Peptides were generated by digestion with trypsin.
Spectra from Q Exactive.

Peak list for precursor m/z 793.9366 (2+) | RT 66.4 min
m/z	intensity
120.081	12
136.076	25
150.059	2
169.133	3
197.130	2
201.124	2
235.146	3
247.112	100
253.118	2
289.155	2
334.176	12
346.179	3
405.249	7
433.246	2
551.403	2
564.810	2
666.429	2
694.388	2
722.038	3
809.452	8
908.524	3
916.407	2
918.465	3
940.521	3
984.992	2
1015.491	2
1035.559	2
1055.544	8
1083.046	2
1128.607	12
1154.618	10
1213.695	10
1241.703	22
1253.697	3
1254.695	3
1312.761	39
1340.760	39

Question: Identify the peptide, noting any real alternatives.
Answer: LGYVVDDRPIIVPM
Assignment confidence: confident

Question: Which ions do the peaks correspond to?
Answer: [(136.076, "imm. Y"), (150.059, "y(1)"), (169.133, "internal VP-CO"), (197.130, "internal VP"), (247.112, "y(2)"), (334.176, "b(3)"), (346.179, "y(3)"), (405.249, "a(4)"), (433.246, "b(4)"), (564.810, "b(10)^2"), (918.465, "b(8)"), (940.521, "y(8)"), (1055.544, "y(9)"), (1128.607, "b(10)"), (1154.618, "y(10)"), (1213.695, "a(11)"), (1241.703, "b(11)"), (1253.697, "y(11)"), (1254.695, "y(11) 13C"), (1312.761, "a(12)"), (1340.760, "b(12)")]

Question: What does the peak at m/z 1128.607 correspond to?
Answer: Ion: b(10). m/z: 1128.607. Corresponds to the first 10 residues (LGYVVDDRPI), charge 1+.

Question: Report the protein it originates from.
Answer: Pyridoxamine 5'-phosphate oxidase family protein (BruAb1_1369, Q57CD4), residues 23 to 36.

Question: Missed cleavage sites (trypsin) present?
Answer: No.